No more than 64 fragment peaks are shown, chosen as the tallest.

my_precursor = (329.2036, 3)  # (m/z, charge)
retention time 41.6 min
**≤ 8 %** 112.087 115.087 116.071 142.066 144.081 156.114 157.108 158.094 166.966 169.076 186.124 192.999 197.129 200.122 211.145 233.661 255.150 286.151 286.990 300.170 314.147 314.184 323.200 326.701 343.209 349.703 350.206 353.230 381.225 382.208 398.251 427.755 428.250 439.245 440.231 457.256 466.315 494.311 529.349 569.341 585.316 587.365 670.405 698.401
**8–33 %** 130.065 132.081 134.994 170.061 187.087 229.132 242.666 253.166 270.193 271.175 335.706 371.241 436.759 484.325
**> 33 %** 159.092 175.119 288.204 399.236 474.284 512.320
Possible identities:
  LRELWLR [strong]
  RLELWLR [very weak]
More than one sequence is compatible with the scan.
Mods: none; Molecular formula: C46H76N14O10; Calculated monoisotopic mass: 984.5869 Da; Precursor error: +2.1 ppm; Explained intensity: 75%; Precursor neutral mass: 984.589 Da; Stretches of unproven order: none
Peak assignments for the first candidate:
175.119 y_1
288.204 y_2
474.284 y_3
587.365 y_4
436.759 y_6(2+)
270.193 b_2
399.236 b_3
200.122 b_3(2+)
512.320 b_4
698.401 b_5
349.703 b_5(2+)
157.108 y_1-H2O
158.094 y_1-NH3
271.175 y_2-NH3
457.256 y_3-NH3
229.132 y_3-NH3(2+)
427.755 y_6-H2O(2+)
428.250 y_6-NH3(2+)
253.166 b_2-NH3
381.225 b_3-H2O
382.208 b_3-NH3
494.311 b_4-H2O
371.241 a_3
484.325 a_4
670.405 a_5
323.200 p-H2O(3+)
286.151 RE internal
300.170 LW internal
585.316 RELW internal
112.087 immonium R-NH3
159.092 immonium W

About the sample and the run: This one is from Homo sapiens. Digested with trypsin. Frag. method: HCD.